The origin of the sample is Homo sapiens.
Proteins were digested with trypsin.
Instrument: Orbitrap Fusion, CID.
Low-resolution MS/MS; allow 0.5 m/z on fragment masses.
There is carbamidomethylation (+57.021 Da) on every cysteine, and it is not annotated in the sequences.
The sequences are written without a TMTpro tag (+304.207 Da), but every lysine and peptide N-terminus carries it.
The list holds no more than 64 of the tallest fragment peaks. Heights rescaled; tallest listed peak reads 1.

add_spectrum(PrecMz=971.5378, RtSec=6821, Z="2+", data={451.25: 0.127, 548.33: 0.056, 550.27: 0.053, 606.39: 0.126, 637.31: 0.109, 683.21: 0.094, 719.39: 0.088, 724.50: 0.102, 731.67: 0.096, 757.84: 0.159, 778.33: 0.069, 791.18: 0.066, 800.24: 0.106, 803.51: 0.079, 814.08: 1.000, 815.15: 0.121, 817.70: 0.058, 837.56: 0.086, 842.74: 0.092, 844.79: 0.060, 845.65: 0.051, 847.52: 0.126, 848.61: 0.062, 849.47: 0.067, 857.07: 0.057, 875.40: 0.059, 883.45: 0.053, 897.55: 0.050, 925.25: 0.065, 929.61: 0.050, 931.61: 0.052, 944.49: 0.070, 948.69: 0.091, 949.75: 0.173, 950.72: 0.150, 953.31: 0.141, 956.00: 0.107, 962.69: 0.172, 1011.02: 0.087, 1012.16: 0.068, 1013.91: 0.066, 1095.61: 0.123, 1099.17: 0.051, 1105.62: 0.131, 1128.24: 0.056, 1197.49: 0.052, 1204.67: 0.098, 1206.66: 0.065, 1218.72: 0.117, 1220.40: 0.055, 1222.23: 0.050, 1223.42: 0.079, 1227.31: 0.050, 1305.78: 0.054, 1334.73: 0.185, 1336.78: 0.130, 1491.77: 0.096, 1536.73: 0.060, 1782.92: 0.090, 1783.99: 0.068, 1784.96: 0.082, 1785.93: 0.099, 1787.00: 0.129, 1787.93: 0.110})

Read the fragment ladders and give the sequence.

The neutral mass calculated from the precursor m/z 971.5378 and charge 2+ is 1941.061 Da.

Starting from water plus a proton (19.018), the y series reads from the C-terminus:
y1 451.25: +432.23 = K(+304.21)
y(n) 637.31: +186.06 = a gap that may be W, or A + D, or E + G, or S + V (this step gives no order)
y(n) 724.50: +87.19 = S
y(n) 837.56: +113.06 = L/I
y(n) 1095.61: +258.05 = perhaps E + E
y(n) 1336.78: +241.17 = a gap that may be L/I + Q (this step gives no order)
y(n) 1536.73: +199.95 = a gap that may be A + E, or L/I + S, or T + V (this step gives no order)
Going from the last y ion to the whole peptide (MH+): 405.34 = T with the terminal +304.21

For the b series, read from the N-terminus and start from a proton (1.007):
b(n) 606.39: +605.38 = a gap that may be D + W, after taking off the terminal +304.21 (this step gives no order)
b(n) 719.39: +113.00 = L/I
b(n) 847.52: +128.13 = Q
b(n) 1105.62: +258.10 = perhaps E + E
b(n) 1218.72: +113.10 = L/I
b(n) 1305.78: +87.06 = S
b(n) 1491.77: +185.99 = a gap that may be W, or A + D, or E + G, or S + V (this step gives no order)
From the final b ion to the whole peptide (MH+ minus water): 432.29 = K(+304.21)

Combined: T[199.95 Da]LQ[258.10 Da]LS[185.99 Da]K. These steps give only the mass of each gap. Read L as L or I.

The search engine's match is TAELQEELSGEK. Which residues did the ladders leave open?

199.95: AE, 200.080 by calculation
258.10: EE, 258.085 by calculation
185.99: GE, 186.064 by calculation
Calculated mass 1941.055 Da; observed 1941.061 Da.

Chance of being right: 99%
Annotation:
451.25  y1
548.33  y7(2+)
606.39  b3
637.31  y3
719.39  b4
724.50  y4
837.56  y5
847.52  b5
848.61  b5+i
962.69  precursor-H2O(2+)
1095.61  y7
1105.62  b7
1206.66  y8-NH3
1218.72  b8
1305.78  b9
1334.73  a10
1336.78  y9
1491.77  b11
1536.73  y11